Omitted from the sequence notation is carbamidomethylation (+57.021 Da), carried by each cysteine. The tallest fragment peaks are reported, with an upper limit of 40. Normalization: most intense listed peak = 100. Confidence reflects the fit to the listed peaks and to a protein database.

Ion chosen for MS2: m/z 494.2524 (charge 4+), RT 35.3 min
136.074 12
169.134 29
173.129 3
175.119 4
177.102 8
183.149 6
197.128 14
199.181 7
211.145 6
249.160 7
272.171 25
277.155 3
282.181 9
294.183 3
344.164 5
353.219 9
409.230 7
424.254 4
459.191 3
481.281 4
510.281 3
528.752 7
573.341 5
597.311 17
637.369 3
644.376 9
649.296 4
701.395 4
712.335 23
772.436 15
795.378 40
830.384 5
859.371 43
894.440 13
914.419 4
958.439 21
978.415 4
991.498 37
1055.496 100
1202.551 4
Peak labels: 175.119 (y1 +R) | 272.171 (y2 +P) | 409.230 (y3 +H) | 510.281 (y4 +T) | 597.311 (y5 +S) | 712.335 (y6 +D) | 859.371 (y7 +M(+15.99)) | 958.439 (y8 +V) | 1055.496 (y9 +P) | 1202.551 (y10 +F) | 573.341 (b5) | 644.376 (b6 +A) | 772.436 (b8 +AG) | 795.378 (y7-CH4SO) | 894.440 (y8-CH4SO) | 991.498 (y9-CH4SO) | 169.134 (internal PV-CO) | 183.149 (internal PL-CO) | 197.128 (internal PV) | 211.145 (internal PL) | 282.181 (internal PLA) | 344.164 (internal PVM(+15.99)) | 353.219 (internal PLAA) | 424.254 (internal PLAAA) | 459.191 (internal PVM(+15.99)D) | 136.074 (imm. Y)
Call: YKPLAAAGFPVM(+15.99)DSTHPR
Conf.: 98%
Theoretical neutral mass: 1972.9829 Da
Error: -1.2 ppm
Intensity explained: 87%
Cleavages seen: 12 of 17
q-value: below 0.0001
Source protein: Uncharacterized protein (SMACR_07351, A0A8S8ZNR5)
Location: 465-482
Neutral mass: 1972.980 Da

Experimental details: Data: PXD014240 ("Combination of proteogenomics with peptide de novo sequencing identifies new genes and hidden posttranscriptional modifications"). The biological material was derived from Sordaria macrospora. The proteins were cleaved with trypsin.